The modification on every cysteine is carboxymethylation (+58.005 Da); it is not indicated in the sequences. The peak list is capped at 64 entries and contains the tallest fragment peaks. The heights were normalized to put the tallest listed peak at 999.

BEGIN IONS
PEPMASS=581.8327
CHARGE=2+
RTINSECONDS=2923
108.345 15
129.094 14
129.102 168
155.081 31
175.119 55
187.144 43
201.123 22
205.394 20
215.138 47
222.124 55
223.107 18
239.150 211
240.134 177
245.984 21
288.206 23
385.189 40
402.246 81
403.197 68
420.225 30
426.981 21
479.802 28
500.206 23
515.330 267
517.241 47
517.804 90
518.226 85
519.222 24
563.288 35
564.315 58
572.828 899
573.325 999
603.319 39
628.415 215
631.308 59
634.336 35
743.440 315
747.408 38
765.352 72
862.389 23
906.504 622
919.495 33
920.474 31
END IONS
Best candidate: QKYDIINLR
Estimated probability: 0.99
Precursor error: +0.2 ppm
Explained intensity: 82%
Bonds covered: 8 of 8
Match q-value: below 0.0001
From protein: Troponin T, fast skeletal muscle (TNNT3, Q75NG9)
Species: Sus scrofa
Stretches of unproven order: none
Identified fragments:
ion	m/z
y1	175.119
b2-H2O	239.150
b2-NH3	240.134
y2	288.206
y3	402.246
b3-NH3	403.197
b3	420.225
y4	515.330
b4-H2O	517.241
y8²⁺	517.804
b4-NH3	518.226
precursor-H2O²⁺	572.828
precursor-NH3²⁺	573.325
y5	628.415
b5-NH3	631.308
y6	743.440
y7	906.504

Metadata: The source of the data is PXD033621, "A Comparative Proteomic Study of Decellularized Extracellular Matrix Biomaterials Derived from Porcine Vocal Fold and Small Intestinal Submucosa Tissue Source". Species sampled: Sus scrofa. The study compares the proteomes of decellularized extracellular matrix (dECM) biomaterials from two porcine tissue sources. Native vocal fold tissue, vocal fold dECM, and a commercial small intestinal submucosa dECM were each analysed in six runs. Experimental condition: material: vocal fold; treatment: native (not decellularized). The enzyme used for digestion was trypsin. For these measurements the instrument was Orbitrap Fusion.